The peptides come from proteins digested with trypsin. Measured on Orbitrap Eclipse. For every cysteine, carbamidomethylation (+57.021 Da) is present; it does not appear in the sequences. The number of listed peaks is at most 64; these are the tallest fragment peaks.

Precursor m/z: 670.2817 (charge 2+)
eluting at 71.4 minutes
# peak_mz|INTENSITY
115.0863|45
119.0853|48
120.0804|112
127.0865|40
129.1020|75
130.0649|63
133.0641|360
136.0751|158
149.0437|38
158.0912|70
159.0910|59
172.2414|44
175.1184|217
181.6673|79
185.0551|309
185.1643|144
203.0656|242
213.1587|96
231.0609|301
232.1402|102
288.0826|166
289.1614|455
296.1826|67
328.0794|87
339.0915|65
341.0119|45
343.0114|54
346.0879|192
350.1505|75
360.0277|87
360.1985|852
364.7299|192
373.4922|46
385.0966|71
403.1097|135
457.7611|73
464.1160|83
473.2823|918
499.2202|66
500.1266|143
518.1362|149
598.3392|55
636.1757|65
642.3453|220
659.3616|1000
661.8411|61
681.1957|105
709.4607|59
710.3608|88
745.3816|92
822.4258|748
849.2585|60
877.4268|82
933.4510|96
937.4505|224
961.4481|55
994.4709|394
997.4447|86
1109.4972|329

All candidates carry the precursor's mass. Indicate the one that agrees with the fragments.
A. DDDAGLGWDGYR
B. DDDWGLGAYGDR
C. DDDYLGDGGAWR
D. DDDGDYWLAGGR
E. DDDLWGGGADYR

The answer is D. b and y ions with a match: 5 for A, 5 for B, 5 for C, 15 for D and 5 for E.

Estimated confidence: secure
Identified fragments: 175.1184 (y1), 232.1402 (y2), 289.1614 (y3), 360.1985 (y4), 473.2823 (y5), 659.3616 (y6), 822.4258 (y7), 937.4505 (y8), 994.4709 (y9), 1109.4972 (y10), 231.0609 (b2), 346.0879 (b3), 403.1097 (b4), 518.1362 (b5), 681.1957 (b6), 158.0912 (y1-NH3), 328.0794 (b3-H2O), 385.0966 (b4-H2O), 500.1266 (b5-H2O), 203.0656 (a2), 288.0826 (internal-DDG), 350.1505 (internal-YW), 136.0751 (Y immonium), 159.0910 (W immonium)